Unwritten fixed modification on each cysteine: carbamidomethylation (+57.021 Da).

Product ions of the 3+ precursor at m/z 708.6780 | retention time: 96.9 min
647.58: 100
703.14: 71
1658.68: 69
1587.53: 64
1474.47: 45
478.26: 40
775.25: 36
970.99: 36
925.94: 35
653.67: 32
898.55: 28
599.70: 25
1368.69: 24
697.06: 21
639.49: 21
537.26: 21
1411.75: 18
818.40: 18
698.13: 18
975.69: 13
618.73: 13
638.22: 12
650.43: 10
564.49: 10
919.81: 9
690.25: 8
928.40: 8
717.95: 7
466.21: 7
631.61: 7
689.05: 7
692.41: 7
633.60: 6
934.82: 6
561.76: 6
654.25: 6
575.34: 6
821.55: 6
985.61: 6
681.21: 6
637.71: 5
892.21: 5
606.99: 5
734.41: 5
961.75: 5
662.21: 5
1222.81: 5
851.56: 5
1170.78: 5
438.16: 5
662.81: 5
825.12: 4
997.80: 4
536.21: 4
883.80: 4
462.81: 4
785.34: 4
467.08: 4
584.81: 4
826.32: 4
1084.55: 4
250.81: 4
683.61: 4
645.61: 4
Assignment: AISGHALSIFGDHQDVMAVR
P(correct): 99%
Next best: none found
Modifications: none | Elemental formula: C92H146N28O28S | Calculated monoisotopic mass: 2123.0582 Da | Protein: Pyruvate:ferredoxin oxidoreductase (nifJ, K0NT64) | Protein positions: 115-134 | Protein's organism: Desulfobacula toluolica | Order taken from the database: A1-I2, S8-I9, G11-D12, M17-A18
Annotated peaks:
438.16 a5
466.21 b5
478.26 y8^2
537.26 b6
564.49 y10^2
575.34 y5
599.70 y16^3
618.73 y17^3
638.22 y11^2
647.58 y18^3
650.43 b7
653.67 b13^2
690.25 y6
717.95 b14^2
775.25 b15^2
785.34 y14-H2O^2
818.40 y7
825.12 b16^2
898.55 y16^2
925.94 b18^2
975.69 b19^2
1474.47 y13
1587.53 y14
1658.68 y15

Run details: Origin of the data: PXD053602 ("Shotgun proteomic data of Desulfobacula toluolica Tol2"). The sample was sourced from Desulfobacula toluolica Tol2. Sample conditions: strain: Tol2; material: cells. The digestion used trypsin. Measured on Bruker Daltonics amaZon series. Fragment m/z values are accurate only to about 0.5.